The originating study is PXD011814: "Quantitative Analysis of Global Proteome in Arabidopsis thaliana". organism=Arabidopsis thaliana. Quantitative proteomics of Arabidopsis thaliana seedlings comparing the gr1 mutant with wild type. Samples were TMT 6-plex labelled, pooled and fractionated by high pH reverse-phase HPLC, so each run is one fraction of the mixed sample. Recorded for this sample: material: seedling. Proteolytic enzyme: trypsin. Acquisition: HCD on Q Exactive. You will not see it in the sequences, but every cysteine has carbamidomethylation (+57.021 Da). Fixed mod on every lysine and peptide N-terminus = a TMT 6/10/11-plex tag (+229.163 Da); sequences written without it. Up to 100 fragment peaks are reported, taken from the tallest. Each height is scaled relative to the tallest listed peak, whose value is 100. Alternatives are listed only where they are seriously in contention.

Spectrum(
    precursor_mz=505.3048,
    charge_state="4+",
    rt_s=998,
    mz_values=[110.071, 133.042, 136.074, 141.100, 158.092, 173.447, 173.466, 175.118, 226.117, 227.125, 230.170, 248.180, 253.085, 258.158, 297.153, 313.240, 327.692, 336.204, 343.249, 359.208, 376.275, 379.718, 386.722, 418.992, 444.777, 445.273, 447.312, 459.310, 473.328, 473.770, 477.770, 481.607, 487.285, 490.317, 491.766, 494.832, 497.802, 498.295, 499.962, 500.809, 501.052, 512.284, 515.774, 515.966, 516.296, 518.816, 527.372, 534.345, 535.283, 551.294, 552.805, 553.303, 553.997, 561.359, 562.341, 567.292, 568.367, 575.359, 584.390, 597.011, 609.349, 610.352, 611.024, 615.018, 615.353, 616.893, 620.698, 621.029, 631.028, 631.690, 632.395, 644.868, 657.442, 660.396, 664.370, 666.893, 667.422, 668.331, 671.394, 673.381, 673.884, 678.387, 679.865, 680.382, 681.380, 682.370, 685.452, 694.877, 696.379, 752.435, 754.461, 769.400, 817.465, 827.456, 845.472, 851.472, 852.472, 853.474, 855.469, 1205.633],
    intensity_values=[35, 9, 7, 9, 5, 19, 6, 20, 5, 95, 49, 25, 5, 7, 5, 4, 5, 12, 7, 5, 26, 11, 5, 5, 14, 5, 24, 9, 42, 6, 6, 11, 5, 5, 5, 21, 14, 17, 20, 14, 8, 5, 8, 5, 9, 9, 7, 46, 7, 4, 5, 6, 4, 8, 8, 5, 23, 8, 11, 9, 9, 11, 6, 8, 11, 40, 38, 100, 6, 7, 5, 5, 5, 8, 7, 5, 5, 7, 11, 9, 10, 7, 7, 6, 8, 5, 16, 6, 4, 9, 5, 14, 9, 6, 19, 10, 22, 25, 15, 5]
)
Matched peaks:
m/z 230.170: whole tag
m/z 473.328: y2
m/z 616.893: y7²⁺
m/z 376.275: y1
m/z 568.367: y6²⁺
m/z 494.832: y5²⁺
m/z 498.295: b2-NH3
m/z 500.809: parent-H2O⁴⁺
m/z 769.400: b5-NH3
m/z 459.310: y4²⁺
m/z 752.435: y10²⁺
m/z 660.396: y8²⁺
m/z 681.380: b4-H2O
m/z 501.052: parent-NH3⁴⁺
m/z 515.774: b7²⁺
m/z 258.158: b2²⁺
m/z 682.370: b4-NH3
m/z 359.208: b1
m/z 515.966: b10³⁺
m/z 551.294: b8²⁺
m/z 553.997: y11³⁺
Shortlist:
1) Q(+0.98)RPSSPFASKPK	very strong
Elemental formula: C83[13C]12H155N20[15N]3O24
Calculated monoisotopic mass: 2017.1929 Da
Explained intensity: 25%
Backbone bonds with an ion: 9 of 11
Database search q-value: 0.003
Residues the ladder does not order: P3-S4, S9-K10